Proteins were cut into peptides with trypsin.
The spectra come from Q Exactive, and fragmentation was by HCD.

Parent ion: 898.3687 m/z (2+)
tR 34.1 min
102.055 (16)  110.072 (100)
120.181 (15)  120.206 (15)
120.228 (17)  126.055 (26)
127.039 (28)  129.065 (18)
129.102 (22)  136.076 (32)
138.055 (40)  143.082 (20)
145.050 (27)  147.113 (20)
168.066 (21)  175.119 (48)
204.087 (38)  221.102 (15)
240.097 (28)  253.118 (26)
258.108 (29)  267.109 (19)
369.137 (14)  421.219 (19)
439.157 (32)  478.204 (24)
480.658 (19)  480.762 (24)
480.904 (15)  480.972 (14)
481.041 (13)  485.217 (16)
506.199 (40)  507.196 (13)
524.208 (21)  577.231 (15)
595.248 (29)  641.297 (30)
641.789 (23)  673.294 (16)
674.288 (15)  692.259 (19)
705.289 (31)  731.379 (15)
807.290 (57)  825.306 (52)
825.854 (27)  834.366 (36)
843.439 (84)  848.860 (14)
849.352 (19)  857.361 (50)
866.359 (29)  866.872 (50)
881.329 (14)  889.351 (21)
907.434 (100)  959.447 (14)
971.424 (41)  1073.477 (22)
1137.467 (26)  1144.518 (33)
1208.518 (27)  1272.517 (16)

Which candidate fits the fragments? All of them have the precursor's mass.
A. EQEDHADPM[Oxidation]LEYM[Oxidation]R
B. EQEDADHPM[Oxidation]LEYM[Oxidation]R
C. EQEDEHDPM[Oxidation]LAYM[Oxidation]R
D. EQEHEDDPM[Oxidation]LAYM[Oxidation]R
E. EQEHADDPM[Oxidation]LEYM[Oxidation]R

Select E (EQEHADDPM[Oxidation]LEYM[Oxidation]R).

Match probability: 0.99
Interpreted peaks: 907.434 = y7-CH4SO; 110.072 = immonium H; 807.290 = b7-H2O; 825.306 = b7; 857.361 = y6-NH3; 175.119 = y1; 971.424 = y7; 506.199 = b4-H2O; 439.157 = internal-HADD; 136.076 = immonium Y; 705.289 = y11++; 595.248 = b5; 258.108 = b2; 240.097 = b2-H2O; 1208.518 = y10-CH4SO; 889.351 = precursor-H2O++; 524.208 = b4; 692.259 = b6-H2O; 421.219 = y3-CH4SO; 102.055 = a1; 1272.517 = y10; 673.294 = y11-CH4SO++; 485.217 = y3; 577.231 = b5-H2O; 369.137 = b3-H2O